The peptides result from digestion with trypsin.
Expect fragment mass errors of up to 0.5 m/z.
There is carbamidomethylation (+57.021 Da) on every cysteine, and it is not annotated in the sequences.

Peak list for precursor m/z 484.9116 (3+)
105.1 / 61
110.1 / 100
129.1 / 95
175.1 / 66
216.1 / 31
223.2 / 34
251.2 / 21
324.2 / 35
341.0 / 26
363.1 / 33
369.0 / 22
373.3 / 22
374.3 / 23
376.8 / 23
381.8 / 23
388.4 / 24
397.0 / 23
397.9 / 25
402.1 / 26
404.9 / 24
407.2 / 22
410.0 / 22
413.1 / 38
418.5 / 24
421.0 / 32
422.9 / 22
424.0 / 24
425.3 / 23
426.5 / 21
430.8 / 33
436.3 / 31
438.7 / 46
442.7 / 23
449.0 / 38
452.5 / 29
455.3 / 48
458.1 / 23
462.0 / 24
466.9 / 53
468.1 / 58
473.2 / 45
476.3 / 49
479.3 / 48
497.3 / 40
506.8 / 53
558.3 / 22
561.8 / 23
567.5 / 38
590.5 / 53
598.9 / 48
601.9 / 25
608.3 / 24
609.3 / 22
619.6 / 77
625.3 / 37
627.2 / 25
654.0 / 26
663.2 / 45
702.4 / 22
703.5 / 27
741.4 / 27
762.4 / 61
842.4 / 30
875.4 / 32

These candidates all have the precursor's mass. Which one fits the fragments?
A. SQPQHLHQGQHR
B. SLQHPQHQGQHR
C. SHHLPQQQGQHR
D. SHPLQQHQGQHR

SQPQHLHQGQHR, labeled A. Matched fragment ions of the b and y series: 10 for A, 7 for B, 5 for C and 6 for D.

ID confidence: 99%
Fragment ions:
imm(H)	110.1
y10^2	619.6
y1	175.1
y6	762.4
y8^2	506.8
y7^2	438.7
y4	497.3
y5	625.3
y7	875.4
b2	216.1
y5-NH3	608.3
y6^2	381.8